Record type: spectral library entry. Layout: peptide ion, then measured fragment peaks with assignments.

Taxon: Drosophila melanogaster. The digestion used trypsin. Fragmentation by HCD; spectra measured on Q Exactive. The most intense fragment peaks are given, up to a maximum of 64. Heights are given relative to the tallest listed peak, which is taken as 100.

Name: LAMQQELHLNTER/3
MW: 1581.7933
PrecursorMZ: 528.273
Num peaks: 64
101.071 10 immonium Q
102.055 5 immonium E
104.053 22 immonium M
110.071 15 immonium H
120.081 24
127.087 6
129.102 21
130.086 12
136.076 21
147.113 21
149.074 6
157.133 22 a2
173.128 4
175.089 6
175.119 16 y1
183.149 36
185.128 13 b2
185.164 4
191.118 10
201.123 7
211.144 21
219.112 8
235.106 5
240.097 5
247.107 4
251.150 4
260.105 7
310.175 9
339.202 6
357.175 5
369.139 5
385.201 7 y6^2
404.225 4
405.208 4 y3
409.244 8
431.736 100
454.229 11
488.279 11
488.780 13
519.251 14 y4
524.273 7 b9-NH3^2
553.299 7
561.286 5 y9-H2O^2
561.782 10 y9-NH3^2
609.298 8
616.803 4
617.300 5
625.317 10 y10-H2O^2
625.812 20 y10-NH3^2
632.335 17 y5
634.326 5 y10^2
635.305 6
652.328 23
699.842 4 y11^2
700.343 6 y11^2 isotope
735.357 4 y12^2
738.340 8
765.412 31
769.393 20 y6
837.408 9
862.465 26
882.476 9 y7
1011.524 9 y8
1139.577 8 y9
Confidence: near certain

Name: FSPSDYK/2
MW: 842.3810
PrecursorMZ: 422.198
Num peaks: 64
101.071 3
102.055 6
110.071 16
120.081 100 immonium F
129.102 36 y1-H2O
130.086 12 y1-NH3
136.075 14 immonium Y
147.113 25 y1
157.097 5 int(SP-CO)
157.133 47
159.092 4
159.112 4
162.091 22
169.097 3
173.128 3
175.119 9
183.112 5
185.092 5 int(SP)
185.128 9
185.164 4
187.144 3
197.128 4
199.180 20
201.123 8
207.112 44 a2
215.138 8
218.149 3
227.175 5
235.106 10 b2
242.150 3
243.132 5
244.165 3
260.196 8
282.108 7 int(PSD-H2O)
292.164 4 y2-H2O
300.118 29 int(PSD)
301.115 11
301.186 4
305.147 11 y5^2
310.175 32 y2
359.268 3
363.685 3
372.187 5
382.171 3
386.240 11
387.151 4 int(SPSD)
400.182 11
425.201 7 y3
431.724 3
435.186 10
463.181 6 int(PSDY)
477.206 4
481.193 3
488.281 11
512.235 14 y4
522.216 3
589.304 4
591.276 3 y5-H2O
609.286 29 y5
617.322 6
652.341 4
659.371 30
696.313 6 y6
751.407 3
Confidence: near certain

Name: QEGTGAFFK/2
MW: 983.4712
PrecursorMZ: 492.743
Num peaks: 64
101.071 22 a1
102.055 12 immonium E
110.071 11
120.081 100 immonium F
129.066 15 int(GA)
129.102 57 y1-H2O
130.086 43 y1-NH3
131.081 26 int(GT-CO)
136.075 9
141.066 6 int(GT-H2O)
145.061 8
147.113 62 y1
157.133 14
159.076 21 int(GT)
167.081 14
175.119 24
185.128 6
187.071 6 int(EG)
195.076 26
201.123 6
208.987 15
212.103 24
213.087 19
217.081 7
223.071 9
230.113 20 a2
236.982 11
237.124 8
240.097 15 b2-H2O
241.081 27 b2-NH3
267.148 7
276.133 18 int(GAF)
276.170 8 y2-H2O
287.134 11 a3
294.181 60 y2
304.161 13
353.146 7
355.187 7 y7-H2O^2
365.198 8
381.139 10
398.164 7 b4-H2O
403.229 31
416.192 6
438.161 20
441.249 26 y3
455.187 6 b5-H2O
456.174 7 b5-NH3
483.735 25 prec-H2O^2
498.227 10
512.285 11 y4
516.312 21
526.225 34 b6-H2O
547.321 7
563.258 7
569.307 41 y5
603.346 18
645.297 16
660.367 22
670.353 6 y6
673.292 27 b7-H2O
727.377 32 y7
747.395 16
789.441 7
792.361 6
Confidence: near certain

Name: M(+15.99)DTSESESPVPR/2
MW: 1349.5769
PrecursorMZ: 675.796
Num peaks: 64
101.072 13
102.055 11 immonium E
115.087 12
117.103 10
120.081 10
129.066 10
129.103 26
143.082 17
147.113 10
152.057 10
155.082 10
171.077 20 int(TS-H2O)
173.092 11
173.129 87
175.119 20 y1
187.144 12
189.088 10 int(TS)
199.072 38 b2-CH4SO
201.087 13
201.124 57
203.103 10
217.064 20
217.083 12 int(DT)
228.135 10
231.112 15
238.118 12
244.166 18
245.060 11 b2-H2O
255.145 16 y2-NH3
256.130 22
263.070 100 b2
272.170 54 y2
300.120 14 b3-CH4SO
349.183 11
364.118 25 b3
433.142 13 b4-H2O
468.294 34 y4
540.319 18
549.263 10
555.326 61 y5
625.367 11
631.304 27
663.309 11
684.371 21 y6
741.432 40
771.401 74 y7
794.349 26
828.455 26
832.411 10
833.417 13
882.435 10 y8-H2O
899.493 12
900.451 38 y8
909.380 25
926.501 15
986.520 13
987.476 75 y9
1010.425 42
1070.504 11 y10-H2O
1081.464 19
1088.525 42 y10
1134.479 10
1152.499 58
1203.541 15 y11
Confidence: near certain